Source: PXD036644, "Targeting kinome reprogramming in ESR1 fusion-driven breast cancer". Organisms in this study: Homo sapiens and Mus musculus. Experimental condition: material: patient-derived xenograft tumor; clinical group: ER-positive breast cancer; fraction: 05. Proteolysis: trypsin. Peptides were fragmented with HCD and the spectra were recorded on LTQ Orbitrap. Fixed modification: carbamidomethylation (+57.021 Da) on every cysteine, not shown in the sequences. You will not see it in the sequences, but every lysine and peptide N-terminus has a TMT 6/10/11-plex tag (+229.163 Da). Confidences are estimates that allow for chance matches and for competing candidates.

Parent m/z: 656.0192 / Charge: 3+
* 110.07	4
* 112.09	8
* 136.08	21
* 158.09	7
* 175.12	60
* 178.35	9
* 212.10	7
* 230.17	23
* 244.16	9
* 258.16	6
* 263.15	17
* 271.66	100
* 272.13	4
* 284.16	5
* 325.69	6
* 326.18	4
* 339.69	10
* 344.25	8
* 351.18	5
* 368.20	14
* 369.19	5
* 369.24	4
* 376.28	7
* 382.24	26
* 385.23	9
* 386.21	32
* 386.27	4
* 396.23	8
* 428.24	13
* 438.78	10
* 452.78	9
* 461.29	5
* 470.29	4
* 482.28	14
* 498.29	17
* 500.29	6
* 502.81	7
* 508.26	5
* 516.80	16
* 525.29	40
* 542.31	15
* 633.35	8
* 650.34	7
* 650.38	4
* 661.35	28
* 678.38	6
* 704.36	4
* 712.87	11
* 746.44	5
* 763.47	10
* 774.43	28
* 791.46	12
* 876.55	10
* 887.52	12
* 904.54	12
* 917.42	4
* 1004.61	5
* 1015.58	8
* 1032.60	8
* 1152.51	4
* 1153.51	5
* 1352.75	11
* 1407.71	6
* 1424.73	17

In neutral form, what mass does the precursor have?
1965.036 Da, where the mass equals 3 times (m/z − 1.00728).

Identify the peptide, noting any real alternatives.
REYLLQYNDPNRR
Certainty: 0.99

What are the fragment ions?
271.66 = y4++ | 175.12 = y1 | 525.29 = y4-NH3 | 774.43 = b4-NH3 | 661.35 = b3-NH3 | 230.17 = whole tag | 136.08 = imm Y | 1424.73 = b9 | 263.15 = y4-NH3++ | 498.29 = b2-NH3 | 516.80 = b6++ | 542.31 = y4 | 368.20 = PNR internal | 428.24 = y3-NH3 | 887.52 = b5-NH3 | 791.46 = b4 | 904.54 = b5 | 712.87 = b9++ | 763.47 = a4 | 876.55 = a5 | 339.69 = b3++ | 452.78 = b5++ | 112.09 = imm R-NH3 | 1032.60 = b6 | 396.23 = b4++ | 1015.58 = b6-NH3 | 158.09 = y1-NH3 | 650.34 = precursor-NH3+++ | 212.10 = PN internal | 678.38 = b3 | 258.16 = b2++ | 1407.71 = b9-NH3 | 1004.61 = a6 | 386.27 = b1 | 650.38 = a3 | 917.42 = y7-NH3 | 704.36 = b9-NH3++

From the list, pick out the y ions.
y1 and y4.